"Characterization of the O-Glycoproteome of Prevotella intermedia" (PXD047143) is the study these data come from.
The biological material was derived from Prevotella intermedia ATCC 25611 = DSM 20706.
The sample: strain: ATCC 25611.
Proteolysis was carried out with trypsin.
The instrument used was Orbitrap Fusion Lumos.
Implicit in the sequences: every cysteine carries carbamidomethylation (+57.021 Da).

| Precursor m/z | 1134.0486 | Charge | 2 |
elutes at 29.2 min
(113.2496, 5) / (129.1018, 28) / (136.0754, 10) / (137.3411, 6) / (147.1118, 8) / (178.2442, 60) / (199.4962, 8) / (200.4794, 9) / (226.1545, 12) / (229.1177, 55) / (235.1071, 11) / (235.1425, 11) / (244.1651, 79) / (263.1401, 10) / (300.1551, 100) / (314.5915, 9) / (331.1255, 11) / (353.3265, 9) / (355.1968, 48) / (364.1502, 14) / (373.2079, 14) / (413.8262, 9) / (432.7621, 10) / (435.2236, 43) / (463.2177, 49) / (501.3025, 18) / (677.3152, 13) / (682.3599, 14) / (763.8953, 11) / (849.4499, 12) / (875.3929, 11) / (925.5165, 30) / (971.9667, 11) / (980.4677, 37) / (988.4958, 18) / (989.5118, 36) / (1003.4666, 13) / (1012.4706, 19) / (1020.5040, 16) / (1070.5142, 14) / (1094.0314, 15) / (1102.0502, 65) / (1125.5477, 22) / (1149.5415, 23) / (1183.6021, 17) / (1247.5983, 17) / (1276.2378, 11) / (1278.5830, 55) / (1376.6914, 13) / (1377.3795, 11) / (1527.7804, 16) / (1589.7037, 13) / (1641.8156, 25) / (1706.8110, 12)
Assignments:
147.1118: y1 +K
244.1651: y2 +P
373.2079: y3 +E
501.3025: y4 +K
989.5118: y8
1247.5983: y10 +EE
229.1177: b2 +VE
300.1551: b3 +A
463.2177: b4 +Y
677.3152: b6 +VD
1020.5040: b9 +NTK
1149.5415: b10 +E
1278.5830: b11 +E
1012.4706: b17++
129.1018: y1-H2O
226.1545: y2-H2O
355.1968: y3-H2O
925.5165: y8-CH4SO
1183.6021: y10-CH4SO
1641.8156: y14-CH4SO
1003.4666: b9-NH3
1589.7037: b14-CH4SO
435.2236: a4
1102.0502: precursor-CH4SO++
235.1071: int AY
235.1425: int YV-CO
263.1401: int YV
331.1255: int DNT
364.1502: int EAY
136.0754: imm Y
Plausible peptides:
#1 VEAYVDNTKEEPMM[Oxidation]LKEPK, probability 50%
#2 VEAYVDNTKEEPM[Oxidation]MLKEPK, probability 50%